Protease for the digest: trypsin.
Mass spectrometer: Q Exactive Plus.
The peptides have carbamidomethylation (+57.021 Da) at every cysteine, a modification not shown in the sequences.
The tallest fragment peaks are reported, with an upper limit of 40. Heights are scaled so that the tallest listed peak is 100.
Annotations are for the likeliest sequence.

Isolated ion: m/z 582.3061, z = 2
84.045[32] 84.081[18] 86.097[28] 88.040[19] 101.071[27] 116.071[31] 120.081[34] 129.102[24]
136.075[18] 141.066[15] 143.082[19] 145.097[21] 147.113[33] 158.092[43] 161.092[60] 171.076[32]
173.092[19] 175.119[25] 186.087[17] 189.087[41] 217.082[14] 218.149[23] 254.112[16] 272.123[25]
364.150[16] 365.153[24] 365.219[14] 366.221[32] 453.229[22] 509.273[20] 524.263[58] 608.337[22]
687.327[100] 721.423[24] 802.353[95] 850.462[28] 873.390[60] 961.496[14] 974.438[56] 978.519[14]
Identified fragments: 147.113: y1 | 509.273: y4 | 608.337: y5 | 721.423: y6 | 850.462: y7 | 978.519: y8 | 186.087: b2 | 129.102: y1-H2O | 961.496: y8-NH3 | 158.092: a2 | 84.045: immonium E-H2O | 84.081: immonium K-NH3 | 86.097: immonium L/I | 101.071: immonium Q | 120.081: immonium F
Suggested sequence: NAQELVNFTK
Probability correct: 99%
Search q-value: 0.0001 | Source protein: T-complex protein 1 subunit theta, putative (PBANKA_0310900, A0A509AF03) | Protein positions: 260-269 | Organism: Plasmodium berghei | Observed mass: 1162.598 Da
Further peaks fit a co-eluting peptide: TSTADYAMFR (2+), giving 175.119: y1 | 189.087: b2 | 453.229: y3 | 524.263: y4 | 687.327: y5 | 802.353: y6 | 873.390: y7 | 974.438: y8